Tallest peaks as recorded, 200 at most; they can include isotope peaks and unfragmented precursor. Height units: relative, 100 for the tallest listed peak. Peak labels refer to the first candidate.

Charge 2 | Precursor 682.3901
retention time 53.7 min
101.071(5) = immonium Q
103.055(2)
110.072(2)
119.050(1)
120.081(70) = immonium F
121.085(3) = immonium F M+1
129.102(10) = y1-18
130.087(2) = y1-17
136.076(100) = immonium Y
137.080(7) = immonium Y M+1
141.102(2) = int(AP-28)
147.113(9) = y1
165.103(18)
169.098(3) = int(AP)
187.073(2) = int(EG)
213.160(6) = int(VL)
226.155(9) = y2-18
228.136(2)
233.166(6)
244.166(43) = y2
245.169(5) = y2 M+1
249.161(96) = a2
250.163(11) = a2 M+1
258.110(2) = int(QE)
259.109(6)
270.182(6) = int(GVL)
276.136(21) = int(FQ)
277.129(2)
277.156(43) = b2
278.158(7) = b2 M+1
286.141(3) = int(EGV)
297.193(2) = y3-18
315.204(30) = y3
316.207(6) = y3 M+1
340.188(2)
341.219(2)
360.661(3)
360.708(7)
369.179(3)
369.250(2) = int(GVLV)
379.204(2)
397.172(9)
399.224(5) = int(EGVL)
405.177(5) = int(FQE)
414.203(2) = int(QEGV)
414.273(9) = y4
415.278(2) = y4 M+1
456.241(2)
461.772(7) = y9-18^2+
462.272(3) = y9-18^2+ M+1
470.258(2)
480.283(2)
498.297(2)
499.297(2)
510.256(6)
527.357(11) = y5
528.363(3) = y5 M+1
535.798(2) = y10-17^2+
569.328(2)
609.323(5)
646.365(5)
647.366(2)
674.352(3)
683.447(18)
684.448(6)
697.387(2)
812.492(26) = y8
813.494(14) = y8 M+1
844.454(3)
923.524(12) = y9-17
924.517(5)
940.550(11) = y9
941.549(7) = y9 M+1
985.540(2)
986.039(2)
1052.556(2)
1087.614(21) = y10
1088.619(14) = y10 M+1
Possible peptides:
1. YLFQEGVLVAPK - 0.99
Mods: none
Molecular formula: C66H102N14O17
Matched intensity: 83%
Bond coverage: 8 of 11
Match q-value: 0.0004
Taxon: Dictyostelium discoideum
Residues the ladder does not order: Y1-L2, E5-V7

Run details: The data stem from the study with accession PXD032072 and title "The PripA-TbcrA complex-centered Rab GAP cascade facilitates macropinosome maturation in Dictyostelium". The origin of the sample is Dictyostelium discoideum. Proteins were digested with trypsin. Recorded with HCD fragmentation (instrument: Q Exactive).